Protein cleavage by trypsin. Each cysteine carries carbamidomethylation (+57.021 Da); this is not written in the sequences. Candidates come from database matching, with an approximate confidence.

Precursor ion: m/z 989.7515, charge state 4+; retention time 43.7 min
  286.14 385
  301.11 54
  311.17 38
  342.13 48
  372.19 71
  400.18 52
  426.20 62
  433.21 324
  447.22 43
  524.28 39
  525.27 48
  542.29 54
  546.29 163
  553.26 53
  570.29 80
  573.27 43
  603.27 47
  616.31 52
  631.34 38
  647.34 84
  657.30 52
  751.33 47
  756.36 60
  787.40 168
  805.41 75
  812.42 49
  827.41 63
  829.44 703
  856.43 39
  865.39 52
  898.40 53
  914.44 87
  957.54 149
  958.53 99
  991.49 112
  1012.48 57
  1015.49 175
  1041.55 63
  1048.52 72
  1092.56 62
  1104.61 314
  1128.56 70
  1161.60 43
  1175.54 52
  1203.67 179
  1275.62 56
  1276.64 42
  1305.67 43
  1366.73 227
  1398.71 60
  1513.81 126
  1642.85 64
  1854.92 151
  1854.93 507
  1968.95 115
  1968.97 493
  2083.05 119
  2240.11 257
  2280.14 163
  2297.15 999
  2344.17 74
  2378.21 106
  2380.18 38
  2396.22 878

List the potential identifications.
1) DAVFITSAWGLGENVVGGTINPDEFYVFKPTLEQNK [firm]

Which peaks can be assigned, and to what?
  631.34 y5
  829.44 y7
  957.54 y8
  1104.61 y9
  1203.67 y10
  1366.73 y11
  1513.81 y12
  1642.85 y13
  1854.93 y15
  1968.97 y16
  2240.11 y19
  2297.15 y20
  2396.22 y21
  286.14 b3
  433.21 b4
  546.29 b5
  647.34 b6
  805.41 b8
  991.49 b9
  1048.52 b10
  1161.60 b11
  372.19 y3-17
  812.42 y7-17
  2280.14 y20-17
  2378.21 y21-18
  787.40 b8-18
  301.11 int. GEN
  342.13 int. PDE
  400.18 int. GENV
  751.33 int. PDEFYV

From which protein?
Phosphoenolpyruvate synthase (ppsA, P56070, Helicobacter pylori), residues 213 to 248.

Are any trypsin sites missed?
There are none.